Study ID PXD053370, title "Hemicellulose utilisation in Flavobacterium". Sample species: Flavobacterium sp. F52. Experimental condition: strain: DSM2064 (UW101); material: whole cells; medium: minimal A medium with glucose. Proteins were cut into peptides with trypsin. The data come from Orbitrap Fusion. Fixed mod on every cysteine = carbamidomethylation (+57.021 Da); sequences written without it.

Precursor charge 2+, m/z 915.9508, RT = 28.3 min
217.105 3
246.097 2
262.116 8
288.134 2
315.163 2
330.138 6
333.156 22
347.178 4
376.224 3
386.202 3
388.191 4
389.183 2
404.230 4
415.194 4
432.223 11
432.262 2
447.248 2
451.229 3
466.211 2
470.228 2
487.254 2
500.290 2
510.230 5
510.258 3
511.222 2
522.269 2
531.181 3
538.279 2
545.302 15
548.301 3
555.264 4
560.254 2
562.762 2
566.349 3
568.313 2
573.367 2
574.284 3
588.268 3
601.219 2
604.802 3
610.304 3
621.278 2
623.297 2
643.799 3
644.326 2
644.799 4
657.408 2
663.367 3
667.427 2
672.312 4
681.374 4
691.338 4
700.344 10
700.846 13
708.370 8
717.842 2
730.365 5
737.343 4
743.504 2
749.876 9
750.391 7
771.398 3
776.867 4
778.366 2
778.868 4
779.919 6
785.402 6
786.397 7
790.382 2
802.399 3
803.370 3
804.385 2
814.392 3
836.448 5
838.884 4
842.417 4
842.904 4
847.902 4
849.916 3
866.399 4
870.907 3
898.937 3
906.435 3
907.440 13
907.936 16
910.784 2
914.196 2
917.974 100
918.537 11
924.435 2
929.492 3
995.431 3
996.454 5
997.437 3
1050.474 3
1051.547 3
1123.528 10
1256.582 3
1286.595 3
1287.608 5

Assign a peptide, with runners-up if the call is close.
FNAVIYKEENLYGDR - 0.99

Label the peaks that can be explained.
{"y4": 510.23, "y7": 866.40, "y8": 995.43, "y9": 1123.53, "y10": 1286.60, "y10++": 643.80, "y11++": 700.34, "y12++": 749.88, "y13++": 785.40, "y14++": 842.42, "b2": 262.12, "b3": 333.16, "b4": 432.22, "b5": 545.30, "b6": 708.37, "b10++": 604.80, "b13++": 771.40, "y3-NH3": 330.14, "b4-NH3": 415.19, "b6-NH3": 691.34, "a4": 404.23, "prec-NH3++": 907.44, "internal-VIY": 376.22, "y11++ isotope": 700.85, "prec-NH3++ isotope": 907.94}